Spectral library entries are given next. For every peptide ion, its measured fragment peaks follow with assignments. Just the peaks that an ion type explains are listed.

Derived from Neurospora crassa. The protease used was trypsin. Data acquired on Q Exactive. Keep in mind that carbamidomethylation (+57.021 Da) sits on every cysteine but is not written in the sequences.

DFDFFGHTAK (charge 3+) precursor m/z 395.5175
110.072 | 179 (imm. H)
120.081 | 999 (imm. F)
129.103 | 151 (y1-18)
130.086 | 100 (y1-17)
147.113 | 122 (y1)
195.089 | 79 (int. GH)
201.124 | 318 (y2-17)
218.150 | 17 (y2)
235.108 | 848 (a2)
239.114 | 46 (int. HT)
245.092 | 15 (b2-18)
263.102 | 61 (b2)
278.125 | 32 (int. GHT-18)
296.136 | 44 (int. GHT)
319.199 | 61 (y3)
342.156 | 41 (int. FGH)
438.246 | 16 (y4-18)
456.256 | 20 (y4)
495.266 | 44 (y5-18)
513.278 | 114 (y5)
642.337 | 36 (y6-18)
660.353 | 91 (y6)
Confidence: 0.99

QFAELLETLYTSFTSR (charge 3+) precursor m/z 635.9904
101.071 | 64 (a1)
102.056 | 276 (imm. E)
112.087 | 58 (imm. R-17)
120.081 | 620 (imm. F)
136.076 | 999 (imm. Y)
158.093 | 127 (y1-17)
175.119 | 373 (y1)
187.144 | 192 (int. TL-28)
197.128 | 55 (int. TL-18)
199.180 | 125 (int. LL-28)
201.087 | 241 (int. AE)
215.139 | 115 (int. TL)
227.175 | 113 (int. LL)
243.134 | 168 (int. EL)
245.125 | 134 (y2-17)
314.171 | 149 (int. AEL)
330.142 | 52 (b3-17)
346.173 | 67 (y3-17)
348.155 | 109 (int. FAE)
363.198 | 59 (y3)
458.204 | 136 (b4-18)
459.188 | 143 (b4-17)
461.242 | 59 (int. FAEL)
476.215 | 127 (b4)
510.267 | 240 (y4)
571.286 | 197 (b5-18)
572.278 | 185 (b5-17)
589.295 | 115 (b5)
597.300 | 460 (y5)
684.368 | 69 (b6-18)
698.347 | 647 (y6)
843.402 | 121 (y7-18)
861.411 | 809 (y7)
914.458 | 55 (b8-18)
974.485 | 109 (y8)
1075.530 | 53 (y9)
Confidence: 0.99